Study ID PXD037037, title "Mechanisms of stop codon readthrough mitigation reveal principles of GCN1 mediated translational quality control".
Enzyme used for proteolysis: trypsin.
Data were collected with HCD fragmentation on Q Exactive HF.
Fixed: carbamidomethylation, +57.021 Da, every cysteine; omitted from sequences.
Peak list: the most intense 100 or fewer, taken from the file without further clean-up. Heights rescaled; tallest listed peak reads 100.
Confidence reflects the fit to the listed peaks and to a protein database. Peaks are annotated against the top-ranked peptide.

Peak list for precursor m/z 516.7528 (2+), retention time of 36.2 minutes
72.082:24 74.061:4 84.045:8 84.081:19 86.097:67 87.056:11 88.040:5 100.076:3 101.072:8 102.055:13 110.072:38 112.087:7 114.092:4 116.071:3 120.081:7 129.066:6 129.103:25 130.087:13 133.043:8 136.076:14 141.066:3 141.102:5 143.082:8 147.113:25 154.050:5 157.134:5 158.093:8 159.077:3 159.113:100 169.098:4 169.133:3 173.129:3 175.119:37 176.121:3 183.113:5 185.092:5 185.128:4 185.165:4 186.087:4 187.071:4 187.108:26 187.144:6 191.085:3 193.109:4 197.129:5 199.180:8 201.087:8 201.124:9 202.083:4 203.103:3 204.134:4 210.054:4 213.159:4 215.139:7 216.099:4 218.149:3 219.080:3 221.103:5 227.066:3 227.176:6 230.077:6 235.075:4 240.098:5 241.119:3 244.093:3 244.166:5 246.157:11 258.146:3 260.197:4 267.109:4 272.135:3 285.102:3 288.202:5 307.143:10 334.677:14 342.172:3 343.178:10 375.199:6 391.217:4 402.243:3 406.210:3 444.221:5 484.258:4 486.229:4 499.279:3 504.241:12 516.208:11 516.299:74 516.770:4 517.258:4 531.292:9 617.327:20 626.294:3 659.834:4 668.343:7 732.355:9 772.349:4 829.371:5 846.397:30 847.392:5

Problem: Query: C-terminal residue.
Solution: Arginine, i.e. R.

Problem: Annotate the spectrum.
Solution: 175.119 (y1), 246.157 (y2), 375.199 (y3), 504.241 (y4), 617.327 (y5), 732.355 (y6), 846.397 (y7), 187.108 (b2), 158.093 (y1-17), 486.229 (y4-18), 829.371 (y7-17), 169.098 (b2-18), 159.113 (a2), 201.087 (internal EA), 202.083 (internal ND-28), 230.077 (internal ND), 72.082 (Imm-V), 84.045 (Imm-E-18), 86.097 (Imm-L/I), 87.056 (Imm-N), 88.040 (Imm-D), 102.055 (Imm-E), 112.087 (Imm-R-17), 176.121 (y1 isotope)

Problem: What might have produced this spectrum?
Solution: SVNDLEEAR
Posterior probability: 0.99

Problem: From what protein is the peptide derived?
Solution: B box-type domain-containing protein (nhl-2, Q19818, Caenorhabditis elegans), residues 341 to 349.